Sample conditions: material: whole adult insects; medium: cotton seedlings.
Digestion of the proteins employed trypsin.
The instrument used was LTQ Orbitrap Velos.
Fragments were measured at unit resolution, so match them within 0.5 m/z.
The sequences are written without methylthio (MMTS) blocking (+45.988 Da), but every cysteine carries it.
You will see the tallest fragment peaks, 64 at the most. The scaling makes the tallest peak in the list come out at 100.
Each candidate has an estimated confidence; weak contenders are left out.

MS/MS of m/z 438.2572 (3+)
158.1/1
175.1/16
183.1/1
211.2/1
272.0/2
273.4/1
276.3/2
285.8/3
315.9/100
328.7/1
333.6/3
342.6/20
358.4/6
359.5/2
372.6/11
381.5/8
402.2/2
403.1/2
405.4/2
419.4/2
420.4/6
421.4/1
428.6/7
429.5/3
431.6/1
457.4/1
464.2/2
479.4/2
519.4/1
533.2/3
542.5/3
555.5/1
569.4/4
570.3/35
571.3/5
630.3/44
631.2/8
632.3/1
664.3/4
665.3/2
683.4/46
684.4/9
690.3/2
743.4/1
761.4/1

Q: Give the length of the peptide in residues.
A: Its length is 11 residues.

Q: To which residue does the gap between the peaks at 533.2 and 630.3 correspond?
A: The interval measures 97.1 and matches proline (P), residue mass 97.1.

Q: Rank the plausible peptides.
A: KVQTIIPQETR
Reliability: 0.99
Close rivals: none close

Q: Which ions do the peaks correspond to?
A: {"175.1": "y1", "533.2": "y4", "630.3": "y5", "315.9": "y5²⁺", "743.4": "y6", "372.6": "y6²⁺", "428.6": "y7²⁺", "570.3": "b5", "285.8": "b5²⁺", "683.4": "b6", "342.6": "b6²⁺", "381.5": "b7-H2O²⁺", "571.3": "b5 M+1", "631.2": "y5 M+1", "684.4": "b6 M+1"}

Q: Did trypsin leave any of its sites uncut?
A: 1, C-terminal to K1.

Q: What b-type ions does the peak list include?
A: b5 and b6.